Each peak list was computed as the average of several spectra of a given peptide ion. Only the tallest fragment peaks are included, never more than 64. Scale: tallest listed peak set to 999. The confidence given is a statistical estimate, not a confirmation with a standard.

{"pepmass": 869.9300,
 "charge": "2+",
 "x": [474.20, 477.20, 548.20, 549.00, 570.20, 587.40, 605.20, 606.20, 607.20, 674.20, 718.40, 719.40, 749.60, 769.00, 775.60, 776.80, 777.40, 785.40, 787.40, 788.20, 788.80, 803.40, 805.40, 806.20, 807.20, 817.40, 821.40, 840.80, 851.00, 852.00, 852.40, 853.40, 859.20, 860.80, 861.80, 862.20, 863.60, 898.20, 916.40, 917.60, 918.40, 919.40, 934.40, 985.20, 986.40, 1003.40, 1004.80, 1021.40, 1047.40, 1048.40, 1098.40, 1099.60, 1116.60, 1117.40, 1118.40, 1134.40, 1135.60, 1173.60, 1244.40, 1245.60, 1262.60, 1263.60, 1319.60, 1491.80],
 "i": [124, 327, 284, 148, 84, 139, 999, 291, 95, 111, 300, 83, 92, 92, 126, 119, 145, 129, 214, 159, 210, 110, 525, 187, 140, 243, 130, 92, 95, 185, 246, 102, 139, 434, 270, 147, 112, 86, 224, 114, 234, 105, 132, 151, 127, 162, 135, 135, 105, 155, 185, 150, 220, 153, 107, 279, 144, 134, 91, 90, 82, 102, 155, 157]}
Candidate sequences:
- SVSM(ox)ALSELSLGAGGDTK, firm
PTMs: oxidation on M4
Molecular formula: C71H123N19O29S
Theoretical neutral mass: 1737.8455 Da
Cleavages seen: 7 of 17
Residues the ladder does not order: S1-S7, L11-G12, G15-K18
Fragment assignments:
ion	m/z
b5-H2O+	474.20
y5+	477.20
y6+	548.20
y7+ or b6+	605.20
b7-H2O+	674.20
y8+	718.40
y8+ isotope	719.40
y9+	805.40
b8+	821.40
precursor-H2O++	860.80
b9-H2O+	916.40
b9-H2O+ isotope	917.60
y10+	918.40
y10+ isotope	919.40
b9+	934.40
b10-H2O+	1003.40
b10+	1021.40
y11+	1047.40
y12+ or b11+	1134.40
b12-H2O+	1173.60
b13+	1262.60
b14+	1319.60

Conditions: Sampled organism(s): Danio rerio. Fragmentation was done with CID. Fragment masses are of low resolution, good to about 0.5 m/z.